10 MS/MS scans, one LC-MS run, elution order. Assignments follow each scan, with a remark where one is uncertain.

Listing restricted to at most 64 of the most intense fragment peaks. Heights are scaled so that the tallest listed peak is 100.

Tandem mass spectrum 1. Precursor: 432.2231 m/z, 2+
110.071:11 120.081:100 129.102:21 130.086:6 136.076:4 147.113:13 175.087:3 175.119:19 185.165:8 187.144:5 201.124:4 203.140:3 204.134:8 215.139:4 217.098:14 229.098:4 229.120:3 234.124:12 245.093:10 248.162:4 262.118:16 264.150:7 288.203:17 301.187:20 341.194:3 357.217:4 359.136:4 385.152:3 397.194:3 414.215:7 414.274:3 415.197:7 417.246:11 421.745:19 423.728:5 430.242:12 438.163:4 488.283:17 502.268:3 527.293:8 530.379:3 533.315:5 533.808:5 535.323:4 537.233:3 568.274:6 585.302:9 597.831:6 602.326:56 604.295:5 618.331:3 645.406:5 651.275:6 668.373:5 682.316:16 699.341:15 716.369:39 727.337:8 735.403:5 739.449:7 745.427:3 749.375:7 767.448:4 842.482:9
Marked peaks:
* 175.119 = y1
* 288.203 = y2
* 417.246 = y3
* 488.283 = y4
* 602.326 = y5
* 716.369 = y6
* 262.118 = b2
* 585.302 = y5-NH3
* 699.341 = y6-NH3
* 245.093 = b2-NH3
* 359.136 = b3-NH3
* 234.124 = a2
* 120.081 = immonium F
Suggested sequence: FNNAELR
Assignment confidence: confident
Modifications: none; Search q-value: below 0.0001; Neutral mass: 862.432 Da

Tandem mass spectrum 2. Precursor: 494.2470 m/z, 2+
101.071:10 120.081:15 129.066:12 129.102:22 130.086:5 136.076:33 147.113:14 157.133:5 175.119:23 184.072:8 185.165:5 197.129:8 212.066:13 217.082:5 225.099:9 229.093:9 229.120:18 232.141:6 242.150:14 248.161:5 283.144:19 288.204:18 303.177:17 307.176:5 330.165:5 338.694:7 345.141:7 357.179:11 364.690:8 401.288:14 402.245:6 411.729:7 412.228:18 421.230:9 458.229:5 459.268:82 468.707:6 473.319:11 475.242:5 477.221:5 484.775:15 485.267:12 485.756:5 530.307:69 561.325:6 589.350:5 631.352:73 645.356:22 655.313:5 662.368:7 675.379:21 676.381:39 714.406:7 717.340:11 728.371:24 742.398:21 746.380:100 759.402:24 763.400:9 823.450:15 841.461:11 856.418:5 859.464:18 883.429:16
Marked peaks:
* 175.119 = y1
* 288.204 = y2
* 401.288 = y3
* 645.356 = y5
* 759.402 = y6
* 229.093 = b2
* 856.418 = y7-NH3
* 212.066 = b2-NH3
Suggested sequence: NNNDEILR
Assignment confidence: fairly confident
Modifications: none; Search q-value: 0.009; From protein: DNA-directed RNA polymerase subunit beta' (rpoC, F0RA29); Protein positions: 1093-1100; Neutral mass: 986.479 Da
Probable co-eluting peptide: GALDTAGVAGR, 2+, precursor 494.27. Ions: b2 129.066, y2 232.141, b3 242.150, y3 303.177, b4 357.179, y4 402.245, y5 459.268, y6 530.307, y7 631.352, y8 746.380, y9 859.464

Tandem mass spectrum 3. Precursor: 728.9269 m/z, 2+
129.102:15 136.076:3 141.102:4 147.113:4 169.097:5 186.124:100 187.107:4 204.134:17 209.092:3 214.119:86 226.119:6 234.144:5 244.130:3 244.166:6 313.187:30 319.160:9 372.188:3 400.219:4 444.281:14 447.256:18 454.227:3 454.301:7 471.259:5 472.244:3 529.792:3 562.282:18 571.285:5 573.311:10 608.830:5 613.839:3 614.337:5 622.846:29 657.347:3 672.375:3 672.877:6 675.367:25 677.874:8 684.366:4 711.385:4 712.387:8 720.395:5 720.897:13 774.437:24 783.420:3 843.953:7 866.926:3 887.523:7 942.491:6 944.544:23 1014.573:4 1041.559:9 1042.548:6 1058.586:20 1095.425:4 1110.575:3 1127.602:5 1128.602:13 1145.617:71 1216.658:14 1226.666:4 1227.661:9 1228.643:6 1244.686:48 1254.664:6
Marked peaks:
* 147.113 = y1
* 234.144 = y2
* 444.281 = y4
* 129.102 = y1-H2O
* 720.395 = precursor-NH3²⁺
Suggested sequence: SLQDKTQVIPLSK
Assignment confidence: tentative
Neutral mass: 1455.839 Da

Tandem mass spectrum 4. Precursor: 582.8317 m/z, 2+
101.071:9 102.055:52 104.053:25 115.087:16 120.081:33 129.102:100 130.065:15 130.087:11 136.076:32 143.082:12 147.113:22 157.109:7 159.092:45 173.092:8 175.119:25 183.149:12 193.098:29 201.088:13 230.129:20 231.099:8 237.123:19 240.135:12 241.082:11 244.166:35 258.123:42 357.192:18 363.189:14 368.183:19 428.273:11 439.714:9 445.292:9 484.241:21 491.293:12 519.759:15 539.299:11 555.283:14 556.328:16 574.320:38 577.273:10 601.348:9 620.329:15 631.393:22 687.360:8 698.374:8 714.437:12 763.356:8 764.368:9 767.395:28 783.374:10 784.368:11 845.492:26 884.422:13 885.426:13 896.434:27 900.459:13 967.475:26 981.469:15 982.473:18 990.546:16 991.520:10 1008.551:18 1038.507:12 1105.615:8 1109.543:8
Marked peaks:
* 175.119 = y1
* 845.492 = y7
* 1008.551 = y8
* 601.348 = b5
* 714.437 = b6
* 990.546 = b8
* 157.109 = y1-H2O
* 991.520 = y8-NH3
* 574.320 = precursor-NH3²⁺
* 102.055 = immonium E
* 120.081 = immonium F
* 136.076 = immonium Y
Suggested sequence: RYPAIIFER
Assignment confidence: confident
Modifications: none; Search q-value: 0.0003; From protein: Probable ATP-binding protein YbiT (Celly_2667, F0R9Y9); Protein positions: 301-309; Neutral mass: 1163.649 Da
Probable co-eluting peptide: GYKNNWPTSSMSFPK, 3+, precursor 581.95. Ions: y1 147.113, y2 244.166, b5 577.273, b6 763.356, y7 783.374, y8 884.422, y9 981.469

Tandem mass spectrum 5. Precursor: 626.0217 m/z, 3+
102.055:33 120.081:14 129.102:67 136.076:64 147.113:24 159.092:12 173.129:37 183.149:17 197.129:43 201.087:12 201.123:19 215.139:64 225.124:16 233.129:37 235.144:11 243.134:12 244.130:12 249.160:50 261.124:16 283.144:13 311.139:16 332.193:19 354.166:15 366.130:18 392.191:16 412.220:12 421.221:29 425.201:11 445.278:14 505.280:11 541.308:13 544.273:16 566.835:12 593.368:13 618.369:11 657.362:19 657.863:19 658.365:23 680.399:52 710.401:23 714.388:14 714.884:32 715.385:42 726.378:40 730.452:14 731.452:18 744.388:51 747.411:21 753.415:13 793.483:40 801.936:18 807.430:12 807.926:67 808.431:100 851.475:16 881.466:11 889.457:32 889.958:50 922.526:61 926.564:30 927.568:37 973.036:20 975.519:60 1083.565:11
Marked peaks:
* 147.113 = y1
* 593.368 = y5
* 680.399 = y6
* 793.483 = y7
* 922.526 = y8
* 566.835 = y10²⁺
* 201.123 = b2
* 657.362 = b6
* 744.388 = b7
* 421.221 = b8²⁺
* 1083.565 = b10
* 129.102 = y1-H2O
* 332.193 = y6-NH3²⁺
* 726.378 = b7-H2O
* 412.220 = b8-H2O²⁺
* 173.129 = a2
* 102.055 = immonium E
* 136.076 = immonium Y
Suggested sequence: SINKDVSPIELSAYVLK
Assignment confidence: confident
Modifications: none; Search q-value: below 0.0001; From protein: Heat shock protein 70 (Celly_2124, F0REX0); Protein positions: 84-100; Neutral mass: 1875.043 Da

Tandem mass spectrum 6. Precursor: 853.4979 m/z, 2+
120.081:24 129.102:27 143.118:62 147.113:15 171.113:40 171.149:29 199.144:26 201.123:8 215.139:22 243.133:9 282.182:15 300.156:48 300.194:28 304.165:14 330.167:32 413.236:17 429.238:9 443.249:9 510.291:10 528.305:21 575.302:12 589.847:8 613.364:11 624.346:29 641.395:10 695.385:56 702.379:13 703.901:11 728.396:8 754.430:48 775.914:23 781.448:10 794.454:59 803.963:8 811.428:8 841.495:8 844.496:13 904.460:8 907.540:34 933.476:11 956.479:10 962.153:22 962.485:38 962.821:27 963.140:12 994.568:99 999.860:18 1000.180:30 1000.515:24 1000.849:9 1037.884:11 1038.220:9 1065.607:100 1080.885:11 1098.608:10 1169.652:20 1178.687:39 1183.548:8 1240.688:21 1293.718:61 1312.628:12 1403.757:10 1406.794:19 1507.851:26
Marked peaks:
* 624.346 = y5
* 695.385 = y6
* 794.454 = y7
* 907.540 = y8
* 994.568 = y9
* 1065.607 = y10
* 1178.687 = y11
* 589.847 = y11²⁺
* 1293.718 = y12
* 1406.794 = y13
* 703.901 = y13²⁺
* 1507.851 = y14
* 754.430 = y14²⁺
* 803.963 = y15²⁺
* 199.144 = b2
* 300.194 = b3
* 528.305 = b5
* 641.395 = b6
* 282.182 = b3-H2O
* 510.291 = b5-H2O
* 781.448 = b8-H2O
* 171.149 = a2
* 844.496 = precursor-H2O²⁺
* 143.118 = internal-VA-CO
* 171.113 = internal-VA
* 201.123 = internal-VT
* 215.139 = internal-TL
* 300.156 = internal-DLA
* 330.167 = internal-TLD
* 429.238 = internal-VTLD
* 443.249 = internal-TLDL
Suggested sequence: VVTLDLASLVAGTKYR
Assignment confidence: confident
Modifications: none; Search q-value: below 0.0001; From protein: ATPase AAA-2 domain protein (Celly_2413, F0RHG4); Protein positions: 271-286; Neutral mass: 1704.981 Da

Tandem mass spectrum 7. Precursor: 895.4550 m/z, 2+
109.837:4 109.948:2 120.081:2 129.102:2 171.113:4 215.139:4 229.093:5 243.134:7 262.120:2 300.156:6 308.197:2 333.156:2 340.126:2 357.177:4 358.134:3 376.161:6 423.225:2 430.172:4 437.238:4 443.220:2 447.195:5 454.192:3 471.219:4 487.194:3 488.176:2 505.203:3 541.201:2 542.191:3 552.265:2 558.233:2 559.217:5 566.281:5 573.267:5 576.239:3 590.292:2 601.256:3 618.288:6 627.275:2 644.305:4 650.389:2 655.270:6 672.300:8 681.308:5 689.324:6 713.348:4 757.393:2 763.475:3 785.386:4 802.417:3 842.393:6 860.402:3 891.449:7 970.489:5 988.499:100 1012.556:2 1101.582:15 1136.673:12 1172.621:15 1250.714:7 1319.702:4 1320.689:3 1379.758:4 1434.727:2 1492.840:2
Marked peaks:
* 423.225 = y3
* 552.265 = y4
* 681.308 = y5
* 891.449 = y7
* 988.499 = y8
* 1101.582 = y9
* 1172.621 = y10
* 243.134 = b2
* 357.177 = b3
* 471.219 = b4
* 618.288 = b5
* 689.324 = b6
* 802.417 = b7
* 129.102 = y1-H2O
* 970.489 = y8-H2O
* 454.192 = b4-NH3
* 601.256 = b5-NH3
* 672.300 = b6-NH3
* 785.386 = b7-NH3
* 215.139 = a2
* 590.292 = a5
* 229.093 = internal-NN
* 262.120 = internal-NF
* 308.197 = internal-LPP
* 333.156 = internal-NFA
* 340.126 = internal-ENN-H2O
* 358.134 = internal-ENN
* 376.161 = internal-NNF
* 437.238 = internal-PPIE
* 447.195 = internal-NNFA
* 505.203 = internal-ENNF
* 566.281 = internal-PPIEE
* 713.348 = internal-PPIEEF
* 120.081 = immonium F
Suggested sequence: IENNFALPPIEEFEK
Assignment confidence: confident
Modifications: none; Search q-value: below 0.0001; From protein: Aminotransferase (Celly_0582, F0RAM4); Protein positions: 144-158; Neutral mass: 1788.895 Da

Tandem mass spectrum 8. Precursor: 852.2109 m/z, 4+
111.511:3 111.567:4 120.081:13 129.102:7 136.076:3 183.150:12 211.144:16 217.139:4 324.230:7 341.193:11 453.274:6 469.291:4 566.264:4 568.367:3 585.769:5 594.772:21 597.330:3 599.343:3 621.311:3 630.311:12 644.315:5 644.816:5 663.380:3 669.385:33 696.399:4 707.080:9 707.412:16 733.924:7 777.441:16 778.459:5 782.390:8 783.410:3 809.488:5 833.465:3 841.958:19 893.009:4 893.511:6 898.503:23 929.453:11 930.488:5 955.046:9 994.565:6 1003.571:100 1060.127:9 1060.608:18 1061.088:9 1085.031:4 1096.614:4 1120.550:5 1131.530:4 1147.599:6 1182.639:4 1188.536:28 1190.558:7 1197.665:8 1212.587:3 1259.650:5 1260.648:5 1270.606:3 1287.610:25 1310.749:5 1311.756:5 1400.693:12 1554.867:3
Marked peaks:
* 341.193 = y3
* 469.291 = y4
* 1096.614 = y10
* 1197.665 = y11
* 1310.749 = y12
* 733.924 = y14²⁺
* 777.441 = y15²⁺
* 841.958 = y16²⁺
* 898.503 = y17²⁺
* 955.046 = y18²⁺
* 1003.571 = y19²⁺
* 669.385 = y19³⁺
* 707.080 = y20³⁺
* 782.390 = b7
* 929.453 = b8
* 1131.530 = b10
* 566.264 = b10²⁺
* 1188.536 = b11
* 594.772 = b11²⁺
* 1287.610 = b12
* 644.315 = b12²⁺
* 1400.693 = b13
* 129.102 = y1-H2O
* 994.565 = y19-H2O²⁺
* 585.769 = b11-H2O²⁺
* 183.150 = internal-LP-CO
* 211.144 = internal-LP
* 324.230 = internal-LPL
* 453.274 = internal-PLIE
* 597.330 = internal-PLIESG
* 120.081 = immonium F
* 644.816 = b12²⁺+i
* 707.412 = y20³⁺+i
* 1311.756 = y12+i
Suggested sequence: LGIHTEMFSDGVLPLIESGVITGEDKVVKHGK
Assignment confidence: confident
Modifications: none; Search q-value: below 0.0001; From protein: Acetyl-CoA hydrolase/transferase (Celly_2056, F0REA3); Protein positions: 225-256; Neutral mass: 3404.814 Da

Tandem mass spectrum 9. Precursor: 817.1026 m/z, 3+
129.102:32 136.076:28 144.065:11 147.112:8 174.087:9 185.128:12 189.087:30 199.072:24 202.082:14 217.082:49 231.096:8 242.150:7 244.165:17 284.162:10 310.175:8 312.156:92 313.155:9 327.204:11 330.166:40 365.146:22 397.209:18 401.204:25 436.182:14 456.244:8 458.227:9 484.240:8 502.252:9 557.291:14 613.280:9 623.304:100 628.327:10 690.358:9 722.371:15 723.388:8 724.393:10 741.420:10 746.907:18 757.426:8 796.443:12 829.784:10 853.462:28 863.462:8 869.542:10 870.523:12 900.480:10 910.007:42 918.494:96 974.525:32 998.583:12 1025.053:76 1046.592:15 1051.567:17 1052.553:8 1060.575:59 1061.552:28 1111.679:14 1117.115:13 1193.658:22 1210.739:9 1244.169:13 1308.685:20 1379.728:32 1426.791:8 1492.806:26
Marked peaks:
* 147.112 = y1
* 310.175 = y2
* 397.209 = y3
* 623.304 = y5
* 312.156 = y5²⁺
* 722.371 = y6
* 918.494 = y8
* 1046.592 = y9
* 1193.658 = y10
* 1308.685 = y11
* 1379.728 = y12
* 690.358 = y12²⁺
* 1492.806 = y13
* 746.907 = y13²⁺
* 796.443 = y14²⁺
* 853.462 = y15²⁺
* 910.007 = y16²⁺
* 974.525 = y17²⁺
* 1025.053 = y18²⁺
* 1060.575 = y19²⁺
* 1117.115 = y20²⁺
* 217.082 = b2
* 330.166 = b3
* 401.204 = b4
* 502.252 = b5
* 129.102 = y1-H2O
* 900.480 = y8-H2O
* 1051.567 = y19-H2O²⁺
* 199.072 = b2-H2O
* 484.240 = b5-H2O
* 613.280 = b6-H2O
* 1052.553 = b10-H2O
* 1061.552 = b20-H2O²⁺
* 189.087 = a2
* 185.128 = internal-LA
* 231.096 = internal-TE
* 327.204 = internal-LNV
* 456.244 = internal-ELNV
* 458.227 = internal-TELN
* 136.076 = immonium Y
Suggested sequence: DTLATELNVLADFKPVVPESYK
Assignment confidence: confident
Modifications: none; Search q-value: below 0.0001; From protein: PfkB domain protein (Celly_1249, F0RGP8); Protein positions: 95-116; Neutral mass: 2448.286 Da
Probable co-eluting peptide: NSYALQTPMSPHAAAEIDGVVIEVDKIVAPK, 4+, precursor 816.68. Ions: b2 202.082, y2 244.165, b3 365.146, b4 436.182, y8 869.542, y9 998.583, y10 1111.679, y11 1210.739

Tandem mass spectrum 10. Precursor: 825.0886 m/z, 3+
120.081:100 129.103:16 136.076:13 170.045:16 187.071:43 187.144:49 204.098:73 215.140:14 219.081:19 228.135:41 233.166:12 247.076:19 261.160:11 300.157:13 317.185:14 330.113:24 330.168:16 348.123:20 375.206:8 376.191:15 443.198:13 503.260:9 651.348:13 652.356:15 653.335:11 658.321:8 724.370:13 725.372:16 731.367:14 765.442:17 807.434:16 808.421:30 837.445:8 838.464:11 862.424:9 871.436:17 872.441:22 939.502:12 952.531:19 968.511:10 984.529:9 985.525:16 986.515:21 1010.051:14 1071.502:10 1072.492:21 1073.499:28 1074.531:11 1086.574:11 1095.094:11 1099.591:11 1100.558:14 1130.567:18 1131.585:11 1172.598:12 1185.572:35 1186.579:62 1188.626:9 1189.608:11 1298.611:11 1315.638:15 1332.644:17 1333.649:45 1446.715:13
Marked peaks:
* 503.260 = y5
* 731.367 = y7
* 862.424 = y8
* 1186.579 = y20²⁺
* 215.140 = b2
* 330.168 = b3
* 300.157 = y6-NH3²⁺
* 187.144 = a2
* 136.076 = immonium Y
Suggested sequence: TIDVTQLIYKYSWMDIDAAAR
Assignment confidence: fairly confident
Modifications: none; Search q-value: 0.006; From protein: Gliding motility-associated lipoprotein GldK (Celly_0759, F0RCB4); Protein positions: 189-209; Neutral mass: 2472.244 Da

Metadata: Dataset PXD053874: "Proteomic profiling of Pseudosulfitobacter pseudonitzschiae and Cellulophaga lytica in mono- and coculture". The study covers Cellulophaga lytica and Pseudosulfitobacter pseudonitzschiae. Digestion protease: trypsin. The fragmentation method was HCD, and the measurements were made on Orbitrap Exploris 480.